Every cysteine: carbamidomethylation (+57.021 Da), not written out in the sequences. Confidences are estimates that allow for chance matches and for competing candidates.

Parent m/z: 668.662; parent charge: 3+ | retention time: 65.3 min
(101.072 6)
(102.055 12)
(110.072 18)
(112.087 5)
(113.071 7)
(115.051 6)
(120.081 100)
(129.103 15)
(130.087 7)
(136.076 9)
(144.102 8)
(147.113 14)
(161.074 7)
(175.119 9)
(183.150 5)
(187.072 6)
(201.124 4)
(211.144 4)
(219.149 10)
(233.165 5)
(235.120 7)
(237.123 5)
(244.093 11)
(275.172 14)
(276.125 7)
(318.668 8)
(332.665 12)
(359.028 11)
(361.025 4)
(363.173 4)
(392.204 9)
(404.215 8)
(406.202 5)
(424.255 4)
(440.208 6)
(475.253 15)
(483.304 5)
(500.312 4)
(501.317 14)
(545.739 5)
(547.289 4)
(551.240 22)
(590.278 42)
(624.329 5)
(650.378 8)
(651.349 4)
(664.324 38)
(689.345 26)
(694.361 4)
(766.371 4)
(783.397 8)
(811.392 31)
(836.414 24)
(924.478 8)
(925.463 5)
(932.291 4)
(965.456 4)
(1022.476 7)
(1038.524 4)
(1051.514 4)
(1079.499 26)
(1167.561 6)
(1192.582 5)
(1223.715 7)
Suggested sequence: [Acetyl]-M[Oxidation]PHQLFIGGEFVDAEGAK 0.90
Chemical formula: C90H134N22O28S
Theoretical neutral mass: 2002.9459 Da
Protein's organism: Homo sapiens
Neutral mass: 2002.964 Da
Order taken from the database: M1-F6, G16-A17
Fragment annotation: 101.07 Imm-Q; 102.06 Imm-E; 110.07 Imm-H; 115.05 int. GG; 120.08 Imm-F; 129.10 y_1-H2O; 130.09 y_1-NH3; 147.11 y_1; 187.07 int. GE; 201.12 y_2-NH3; 235.12 int. PH; 244.09 int. GGE; 275.17 y_3; 404.22 y_4; 475.25 y_5; 590.28 y_6; 689.35 y_7; 836.41 y_8; 925.46 b_7; 965.46 y_9; 1022.48 y_10; 1079.50 y_11; 1192.58 y_12

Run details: Source species: Homo sapiens. Experimental condition: material: liver tissue; method: LC-MS/MS, Q Exactive HF. The protein sample was treated with trypsin for digestion. Frag. method: HCD.